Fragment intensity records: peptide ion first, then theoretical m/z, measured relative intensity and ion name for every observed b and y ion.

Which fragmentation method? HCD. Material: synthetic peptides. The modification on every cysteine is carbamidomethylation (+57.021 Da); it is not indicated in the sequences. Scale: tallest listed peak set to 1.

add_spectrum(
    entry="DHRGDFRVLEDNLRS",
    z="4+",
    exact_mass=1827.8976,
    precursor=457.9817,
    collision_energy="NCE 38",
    mz=[375.235, 442.710, 262.151, 489.278, 613.307, 604.305, 466.216, 295.476, 253.093, 492.244, 670.821, 548.786, 106.050, 233.611, 291.125, 581.243, 624.838, 409.207, 526.278, 205.101, 328.498, 366.193, 455.237, 447.550, 733.348, 473.254, 571.964, 727.842, 846.432, 575.292, 710.863, 945.500, 188.121, 474.244, 551.304, 682.352, 156.077],
    y=[1.000, 0.830, 0.810, 0.700, 0.650, 0.540, 0.520, 0.510, 0.450, 0.330, 0.320, 0.290, 0.280, 0.250, 0.250, 0.250, 0.250, 0.220, 0.210, 0.200, 0.200, 0.150, 0.140, 0.130, 0.130, 0.080, 0.080, 0.060, 0.050, 0.040, 0.030, 0.030, 0.020, 0.020, 0.020, 0.020, 0.010],
    ion=["y3", "b7^2+", "y2", "y4", "b10^2+", "y5", "b4", "b7^3+", "b2", "b8^2+", "b11^2+", "b9^2+", "y1", "b4^2+", "b5^2+", "b5", "y10^2+", "b10^3+", "y13^3+", "b3^2+", "b8^3+", "b9^3+", "y11^3+", "b11^3+", "y6", "y8^2+", "y14^3+", "b12^2+", "y7", "b14^3+", "y12^2+", "y8", "y3^2+", "y12^3+", "y9^2+", "y11^2+", "b4^3+"]
)

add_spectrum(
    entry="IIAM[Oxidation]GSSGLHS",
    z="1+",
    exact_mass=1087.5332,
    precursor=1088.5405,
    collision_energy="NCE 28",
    mz=[983.498, 243.109, 862.372, 644.300, 846.439, 413.214, 500.246, 733.355, 791.335, 587.278, 356.193, 975.456, 589.301, 445.248],
    y=[1.000, 0.670, 0.580, 0.530, 0.460, 0.400, 0.370, 0.330, 0.200, 0.180, 0.150, 0.140, 0.090, 0.080],
    ion=["b10", "y2", "y9", "y7", "b9", "y4", "y5", "b8", "y8", "y6", "y3", "y10", "b6", "b4"]
)

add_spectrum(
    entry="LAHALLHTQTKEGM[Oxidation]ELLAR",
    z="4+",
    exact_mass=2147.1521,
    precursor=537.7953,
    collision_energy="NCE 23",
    mz=[609.665, 655.351, 322.187, 696.861],
    y=[1.000, 1.000, 0.250, 0.250],
    ion=["y16^3+", "y17^3+", "b3", "y12^2+"]
)

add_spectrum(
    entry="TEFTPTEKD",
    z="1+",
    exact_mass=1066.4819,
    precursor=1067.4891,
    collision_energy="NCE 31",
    mz=[589.283, 231.098, 690.330, 479.214, 837.399, 262.140, 378.166, 391.182, 806.357, 492.230],
    y=[1.000, 0.180, 0.150, 0.110, 0.110, 0.100, 0.100, 0.090, 0.050, 0.040],
    ion=["y5", "b2", "y6", "b4", "y7", "y2", "b3", "y3", "b7", "y4"]
)

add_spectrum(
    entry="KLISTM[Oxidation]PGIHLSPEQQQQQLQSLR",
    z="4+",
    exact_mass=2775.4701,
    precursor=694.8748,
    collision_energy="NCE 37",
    mz=[616.378, 744.436, 872.495, 503.294, 647.863, 375.235, 760.911, 175.119, 547.805, 1000.553, 355.270, 604.347, 824.940, 690.385, 288.203, 242.186, 957.544, 1294.719, 543.350, 1094.603, 1128.612, 888.969, 1207.687, 696.389, 442.302, 952.999, 844.460, 308.692, 345.696, 678.354],
    y=[1.000, 0.940, 0.900, 0.840, 0.750, 0.690, 0.480, 0.450, 0.400, 0.400, 0.230, 0.170, 0.170, 0.150, 0.140, 0.130, 0.130, 0.120, 0.110, 0.090, 0.080, 0.070, 0.070, 0.060, 0.040, 0.040, 0.030, 0.020, 0.020, 0.020],
    ion=["y5", "y6", "y7", "y4", "b12^2+", "y3", "b14^2+", "y1", "b10^2+", "y8", "b3", "b11^2+", "b15^2+", "b6", "y2", "b2", "b9", "b12", "b5", "b10", "y9", "b16^2+", "b11", "b13^2+", "b4", "b17^2+", "b8", "y5^2+", "b6^2+", "b18^3+"]
)